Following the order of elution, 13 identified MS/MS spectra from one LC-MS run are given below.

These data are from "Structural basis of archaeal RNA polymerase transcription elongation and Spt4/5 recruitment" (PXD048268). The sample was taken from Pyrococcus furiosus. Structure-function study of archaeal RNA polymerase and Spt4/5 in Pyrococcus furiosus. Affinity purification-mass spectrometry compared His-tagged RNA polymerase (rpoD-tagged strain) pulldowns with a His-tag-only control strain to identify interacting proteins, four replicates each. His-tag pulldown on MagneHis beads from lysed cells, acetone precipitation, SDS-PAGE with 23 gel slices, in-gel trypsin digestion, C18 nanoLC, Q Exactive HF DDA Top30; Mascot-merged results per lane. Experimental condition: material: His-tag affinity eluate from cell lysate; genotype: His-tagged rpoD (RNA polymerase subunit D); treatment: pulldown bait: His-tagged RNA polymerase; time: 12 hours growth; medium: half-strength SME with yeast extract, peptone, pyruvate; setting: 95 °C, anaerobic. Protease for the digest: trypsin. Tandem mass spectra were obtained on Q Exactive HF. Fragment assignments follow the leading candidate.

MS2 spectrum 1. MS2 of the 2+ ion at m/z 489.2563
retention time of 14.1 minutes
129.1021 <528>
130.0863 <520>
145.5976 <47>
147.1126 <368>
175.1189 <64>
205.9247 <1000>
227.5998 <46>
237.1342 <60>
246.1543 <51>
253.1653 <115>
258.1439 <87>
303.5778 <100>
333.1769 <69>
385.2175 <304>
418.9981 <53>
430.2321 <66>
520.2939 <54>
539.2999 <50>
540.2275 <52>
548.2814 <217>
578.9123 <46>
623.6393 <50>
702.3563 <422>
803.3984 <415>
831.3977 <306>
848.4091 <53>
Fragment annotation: 147.1126 -> y1+; 333.1769 -> y3+; 430.2321 -> y4+; 385.2175 -> b3+; 548.2814 -> b4+; 702.3563 -> b6+; 831.3977 -> b7+; 129.1021 -> y1-H2O+; 130.0863 -> y1-NH3+; 258.1439 -> y2-H2O+; 253.1653 -> b2-NH3+; 803.3984 -> a7+
Sequence: IRDYPGEK
Chance of being right: 0.99
Competing matches: none in contention
Theoretical neutral mass: 976.4978 Da
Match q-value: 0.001

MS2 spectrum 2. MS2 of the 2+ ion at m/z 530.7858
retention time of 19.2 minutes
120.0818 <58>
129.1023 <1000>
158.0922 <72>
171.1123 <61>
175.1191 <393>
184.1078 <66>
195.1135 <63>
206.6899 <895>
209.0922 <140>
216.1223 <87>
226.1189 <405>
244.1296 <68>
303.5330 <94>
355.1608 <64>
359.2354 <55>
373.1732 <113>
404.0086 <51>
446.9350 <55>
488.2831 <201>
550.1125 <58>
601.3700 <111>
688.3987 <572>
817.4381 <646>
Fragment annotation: 175.1191 -> y1+; 359.2354 -> y3+; 488.2831 -> y4+; 601.3700 -> y5+; 688.3987 -> y6+; 817.4381 -> y7+; 244.1296 -> b2+; 373.1732 -> b3+; 158.0922 -> y1-NH3+; 226.1189 -> b2-H2O+; 355.1608 -> b3-H2O+
Sequence: DKESIEAIR
Chance of being right: 0.99
Competing matches: none in contention
Theoretical neutral mass: 1059.5560 Da
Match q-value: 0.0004

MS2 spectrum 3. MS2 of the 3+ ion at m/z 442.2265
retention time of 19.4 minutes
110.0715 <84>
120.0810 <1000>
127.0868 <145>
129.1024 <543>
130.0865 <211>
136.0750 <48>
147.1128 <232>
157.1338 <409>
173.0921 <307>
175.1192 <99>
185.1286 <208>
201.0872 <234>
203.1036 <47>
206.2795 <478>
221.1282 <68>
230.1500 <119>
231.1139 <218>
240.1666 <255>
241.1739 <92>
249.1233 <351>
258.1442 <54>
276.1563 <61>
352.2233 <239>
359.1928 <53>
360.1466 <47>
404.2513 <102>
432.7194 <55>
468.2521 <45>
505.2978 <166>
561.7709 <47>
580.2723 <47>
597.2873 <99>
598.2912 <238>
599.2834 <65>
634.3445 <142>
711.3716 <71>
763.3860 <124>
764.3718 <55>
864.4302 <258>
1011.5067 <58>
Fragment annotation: 147.1128 -> y1+; 276.1563 -> y2+; 404.2513 -> y3+; 505.2978 -> y4+; 634.3445 -> y5+; 763.3860 -> y6+; 864.4302 -> y7+; 432.7194 -> y7++; 1011.5067 -> y8+; 185.1286 -> b2+; 129.1024 -> y1-H2O+; 130.0865 -> y1-NH3+; 258.1442 -> y2-H2O+; 561.7709 -> y9-H2O++; 597.2873 -> y10-H2O++; 157.1338 -> a2+; 173.0921 -> internal-AE-CO; 201.0872 -> internal-AE; 221.1282 -> internal-FT-CO; 230.1500 -> internal-TK; 231.1139 -> internal-FT-H2O; 249.1233 -> internal-FT; 359.1928 -> internal-ETK; 120.0810 -> Imm-F
Sequence: LAEFTEETKEK
Chance of being right: 0.99
Competing matches: none in contention
Theoretical neutral mass: 1323.6558 Da
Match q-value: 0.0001

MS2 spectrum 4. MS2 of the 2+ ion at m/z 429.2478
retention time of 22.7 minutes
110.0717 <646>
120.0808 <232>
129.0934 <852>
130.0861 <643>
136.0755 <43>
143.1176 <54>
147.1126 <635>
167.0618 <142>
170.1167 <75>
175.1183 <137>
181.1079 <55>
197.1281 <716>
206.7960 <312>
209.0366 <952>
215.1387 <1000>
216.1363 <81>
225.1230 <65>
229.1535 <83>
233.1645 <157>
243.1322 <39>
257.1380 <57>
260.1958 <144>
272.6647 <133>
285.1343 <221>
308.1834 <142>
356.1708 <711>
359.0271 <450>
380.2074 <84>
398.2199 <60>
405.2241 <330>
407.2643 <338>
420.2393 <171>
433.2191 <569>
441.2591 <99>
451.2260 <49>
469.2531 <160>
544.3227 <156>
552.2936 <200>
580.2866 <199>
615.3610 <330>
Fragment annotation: 147.1126 -> y1+; 260.1958 -> y2+; 407.2643 -> y3+; 544.3227 -> y4+; 272.6647 -> y4++; 615.3610 -> y5+; 308.1834 -> y5++; 243.1322 -> b2+; 451.2260 -> b4+; 130.0861 -> y1-NH3+; 225.1230 -> b2-H2O+; 433.2191 -> b4-H2O+; 580.2866 -> b5-H2O+; 215.1387 -> a2+; 420.2393 -> parent-H2O++; 257.1380 -> internal-HF-CO; 285.1343 -> internal-HF; 356.1708 -> internal-AHF; 398.2199 -> internal-HFI; 469.2531 -> internal-IAHF; 110.0717 -> Imm-H; 120.0808 -> Imm-F
Sequence: EIAHFIK
Chance of being right: 0.99
Competing matches: none in contention
Theoretical neutral mass: 856.4807 Da
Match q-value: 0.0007

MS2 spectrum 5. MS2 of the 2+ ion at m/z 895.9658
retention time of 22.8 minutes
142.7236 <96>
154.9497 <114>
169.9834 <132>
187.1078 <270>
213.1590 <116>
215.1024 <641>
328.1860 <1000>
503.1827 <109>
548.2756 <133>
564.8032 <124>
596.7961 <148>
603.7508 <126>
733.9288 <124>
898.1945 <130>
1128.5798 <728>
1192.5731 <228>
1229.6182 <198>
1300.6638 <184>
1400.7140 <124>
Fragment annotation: 548.2756 -> y9++; 596.7961 -> y10++; 215.1024 -> b2+; 328.1860 -> b3+; 187.1078 -> a2+; 213.1590 -> internal-VI
Sequence: DVIVATPHM[+15.9949]TVHEVAR
Chance of being right: 0.90
Competing matches: none in contention
Theoretical neutral mass: 1789.9145 Da
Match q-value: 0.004

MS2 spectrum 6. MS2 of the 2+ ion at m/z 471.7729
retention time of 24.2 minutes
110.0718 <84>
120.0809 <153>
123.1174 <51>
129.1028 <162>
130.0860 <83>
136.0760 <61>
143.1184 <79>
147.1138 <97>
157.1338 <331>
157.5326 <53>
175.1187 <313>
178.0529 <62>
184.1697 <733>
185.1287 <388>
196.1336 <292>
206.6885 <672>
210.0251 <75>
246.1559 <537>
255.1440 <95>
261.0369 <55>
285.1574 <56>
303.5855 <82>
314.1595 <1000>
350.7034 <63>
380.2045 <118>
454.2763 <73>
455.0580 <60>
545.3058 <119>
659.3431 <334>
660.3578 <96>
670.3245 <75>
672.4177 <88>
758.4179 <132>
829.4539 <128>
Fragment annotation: 175.1187 -> y1+; 246.1559 -> y2+; 545.3058 -> y5+; 659.3431 -> y6+; 758.4179 -> y7+; 829.4539 -> y8+; 185.1287 -> b2+; 157.1338 -> a2+; 285.1574 -> internal-AVN
Sequence: IAVNAIDAR
Chance of being right: 0.99
Competing matches: none in contention
Theoretical neutral mass: 941.5294 Da
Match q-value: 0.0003

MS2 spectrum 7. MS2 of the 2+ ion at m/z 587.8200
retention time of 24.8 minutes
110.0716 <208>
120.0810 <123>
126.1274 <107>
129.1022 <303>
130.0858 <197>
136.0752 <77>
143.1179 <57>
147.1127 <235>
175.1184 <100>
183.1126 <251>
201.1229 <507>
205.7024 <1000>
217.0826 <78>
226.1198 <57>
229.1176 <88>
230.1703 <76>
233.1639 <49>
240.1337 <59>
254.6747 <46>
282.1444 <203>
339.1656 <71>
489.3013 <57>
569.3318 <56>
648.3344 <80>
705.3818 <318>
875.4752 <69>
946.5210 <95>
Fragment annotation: 147.1127 -> y1+; 489.3013 -> y5+; 705.3818 -> y7+; 875.4752 -> y9+; 946.5210 -> y10+; 229.1176 -> b2+; 129.1022 -> y1-H2O+; 130.0858 -> y1-NH3+; 282.1444 -> b3-H2O+; 339.1656 -> b4-H2O+; 201.1229 -> a2+; 217.0826 -> internal-SE
Sequence: EVAGISEGTALK
Chance of being right: 0.90
Competing matches: none in contention
Theoretical neutral mass: 1173.6241 Da
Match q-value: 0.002

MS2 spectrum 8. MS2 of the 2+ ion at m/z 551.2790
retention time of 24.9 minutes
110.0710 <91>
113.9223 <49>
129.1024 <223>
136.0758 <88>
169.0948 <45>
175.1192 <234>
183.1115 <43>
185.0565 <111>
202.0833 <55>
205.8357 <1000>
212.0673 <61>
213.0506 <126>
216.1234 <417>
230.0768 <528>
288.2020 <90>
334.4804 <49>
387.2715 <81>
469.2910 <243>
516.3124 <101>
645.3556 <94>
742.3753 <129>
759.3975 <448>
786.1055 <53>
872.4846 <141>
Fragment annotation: 175.1192 -> y1+; 288.2020 -> y2+; 387.2715 -> y3+; 516.3124 -> y4+; 645.3556 -> y5+; 759.3975 -> y6+; 872.4846 -> y7+; 230.0768 -> b2+; 742.3753 -> y6-NH3+; 212.0673 -> b2-H2O+; 213.0506 -> b2-NH3+; 202.0833 -> a2+
Sequence: DNINEEVLR
Chance of being right: 0.99
Competing matches: none in contention
Theoretical neutral mass: 1100.5462 Da
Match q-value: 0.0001

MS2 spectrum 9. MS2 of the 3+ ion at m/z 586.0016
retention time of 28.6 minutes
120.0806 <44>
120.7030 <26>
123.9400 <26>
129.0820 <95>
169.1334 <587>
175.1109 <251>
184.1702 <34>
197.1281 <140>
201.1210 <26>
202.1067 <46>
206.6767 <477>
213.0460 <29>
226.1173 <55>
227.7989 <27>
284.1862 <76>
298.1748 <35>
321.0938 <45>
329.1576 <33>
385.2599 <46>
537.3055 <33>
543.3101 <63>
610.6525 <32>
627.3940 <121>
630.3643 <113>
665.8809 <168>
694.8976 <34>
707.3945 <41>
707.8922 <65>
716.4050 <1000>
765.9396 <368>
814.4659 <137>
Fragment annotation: 627.3940 -> y5+; 630.3643 -> y10++; 665.8809 -> y11++; 716.4050 -> y12++; 765.9396 -> y13++; 814.4659 -> y14++; 543.3101 -> y14+++; 226.1173 -> b3+; 707.3945 -> y12-H2O++; 707.8922 -> y12-NH3++; 169.1334 -> internal-PV-CO; 197.1281 -> internal-PV; 201.1210 -> internal-VT; 298.1748 -> internal-PVT; 120.0806 -> Imm-F
Sequence: GAPVTAFTRIDNKPIR
Chance of being right: 0.90
Competing matches: none in contention
Theoretical neutral mass: 1754.9792 Da
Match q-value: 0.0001

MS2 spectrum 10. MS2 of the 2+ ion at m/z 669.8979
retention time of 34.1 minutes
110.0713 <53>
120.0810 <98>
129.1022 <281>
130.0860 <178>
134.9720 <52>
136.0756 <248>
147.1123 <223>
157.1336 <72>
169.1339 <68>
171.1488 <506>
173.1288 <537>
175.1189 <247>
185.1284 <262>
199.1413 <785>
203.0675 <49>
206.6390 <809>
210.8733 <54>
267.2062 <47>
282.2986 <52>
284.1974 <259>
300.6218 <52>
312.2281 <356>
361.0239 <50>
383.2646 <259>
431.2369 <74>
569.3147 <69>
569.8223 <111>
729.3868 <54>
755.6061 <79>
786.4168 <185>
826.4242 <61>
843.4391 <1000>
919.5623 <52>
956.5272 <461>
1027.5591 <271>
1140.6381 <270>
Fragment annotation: 175.1189 -> y1+; 431.2369 -> y3+; 729.3868 -> y6+; 786.4168 -> y7+; 843.4391 -> y8+; 956.5272 -> y9+; 1027.5591 -> y10+; 1140.6381 -> y11+; 199.1413 -> b2+; 312.2281 -> b3+; 383.2646 -> b4+; 826.4242 -> y8-NH3+; 171.1488 -> a2+; 157.1336 -> internal-IA-CO; 185.1284 -> internal-IA; 284.1974 -> internal-VIA
Sequence: VVIALGGNALQQR
Chance of being right: 0.99
Competing matches: none in contention
Theoretical neutral mass: 1337.7779 Da
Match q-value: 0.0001

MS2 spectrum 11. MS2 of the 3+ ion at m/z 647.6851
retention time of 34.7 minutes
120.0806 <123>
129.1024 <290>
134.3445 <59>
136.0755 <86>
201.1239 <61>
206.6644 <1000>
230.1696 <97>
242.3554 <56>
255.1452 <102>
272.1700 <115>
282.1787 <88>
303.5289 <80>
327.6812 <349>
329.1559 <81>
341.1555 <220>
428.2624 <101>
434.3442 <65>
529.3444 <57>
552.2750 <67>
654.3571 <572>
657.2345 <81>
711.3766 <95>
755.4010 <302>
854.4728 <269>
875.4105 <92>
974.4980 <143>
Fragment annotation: 272.1700 -> y2+; 428.2624 -> y4+; 654.3571 -> y6+; 327.6812 -> y6++; 755.4010 -> y7+; 854.4728 -> y8+; 875.4105 -> b8+; 974.4980 -> b9+; 255.1452 -> y2-NH3+; 201.1239 -> internal-VT; 120.0806 -> Imm-F
Sequence: VKFEDNAAVIVTPEGVPR
Chance of being right: 0.90
Competing matches: none in contention
Theoretical neutral mass: 1940.0367 Da
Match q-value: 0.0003

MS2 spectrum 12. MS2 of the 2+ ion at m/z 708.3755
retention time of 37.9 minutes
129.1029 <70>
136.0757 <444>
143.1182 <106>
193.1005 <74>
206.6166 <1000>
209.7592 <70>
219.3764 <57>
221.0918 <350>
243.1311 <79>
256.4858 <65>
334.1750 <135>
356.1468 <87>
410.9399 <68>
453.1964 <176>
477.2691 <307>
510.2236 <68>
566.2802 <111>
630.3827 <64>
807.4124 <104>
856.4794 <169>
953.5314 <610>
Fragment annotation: 630.3827 -> y5+; 856.4794 -> y7+; 953.5314 -> y8+; 477.2691 -> y8++; 221.0918 -> b2+; 334.1750 -> b3+; 129.1029 -> y1-H2O+; 356.1468 -> internal-PEE; 453.1964 -> internal-EPPE; 566.2802 -> internal-PPEEL; 136.0757 -> Imm-Y
Sequence: YGIEPPEELLQK
Chance of being right: 0.90
Competing matches: none in contention
Theoretical neutral mass: 1414.7344 Da
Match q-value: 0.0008

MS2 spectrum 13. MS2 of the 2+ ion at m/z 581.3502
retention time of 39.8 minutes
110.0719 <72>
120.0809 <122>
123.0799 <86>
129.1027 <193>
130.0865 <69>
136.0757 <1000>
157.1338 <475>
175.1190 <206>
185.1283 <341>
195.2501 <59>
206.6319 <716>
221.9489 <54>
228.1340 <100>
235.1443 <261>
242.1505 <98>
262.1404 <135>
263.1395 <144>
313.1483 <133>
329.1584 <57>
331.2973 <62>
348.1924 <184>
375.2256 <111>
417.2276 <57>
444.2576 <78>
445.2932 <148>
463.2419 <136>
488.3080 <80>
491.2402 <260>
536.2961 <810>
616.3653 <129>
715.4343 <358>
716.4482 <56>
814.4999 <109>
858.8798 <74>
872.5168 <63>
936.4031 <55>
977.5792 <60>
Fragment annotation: 262.1404 -> y2+; 375.2256 -> y3+; 488.3080 -> y4+; 616.3653 -> y6+; 715.4343 -> y7+; 814.4999 -> y8+; 977.5792 -> y9+; 185.1283 -> b2+; 348.1924 -> b3+; 129.1027 -> y1-H2O+; 130.0865 -> y1-NH3+; 157.1338 -> a2+; 228.1340 -> internal-VGA; 235.1443 -> internal-YV-CO; 242.1505 -> internal-GAL; 263.1395 -> internal-YV; 136.0757 -> Imm-Y
Sequence: IAYVVGALIDK
Chance of being right: 0.99
Competing matches: none in contention
Theoretical neutral mass: 1160.6805 Da
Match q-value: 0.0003